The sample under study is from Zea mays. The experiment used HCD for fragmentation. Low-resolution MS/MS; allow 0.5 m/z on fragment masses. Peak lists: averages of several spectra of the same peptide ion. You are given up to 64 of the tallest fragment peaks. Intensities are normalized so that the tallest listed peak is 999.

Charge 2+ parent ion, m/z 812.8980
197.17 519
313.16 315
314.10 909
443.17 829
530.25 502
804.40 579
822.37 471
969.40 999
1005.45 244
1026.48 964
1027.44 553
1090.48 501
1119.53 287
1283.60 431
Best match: [Acetyl]-GEITNVM[Oxidation]EYQAIAK - fairly high
Chemical formula: C70H113N17O25S
Matched intensity: 55%
Bonds covered: 5 of 13
Residues the ladder does not order: G1-I3, N5-V6, E8-Y9, Q10-K14
Peak annotations: 313.16 y3-H2O, 314.10 a3, 443.17 b4, 530.25 y5, 822.37 y7, 969.40 y8, 1283.60 y11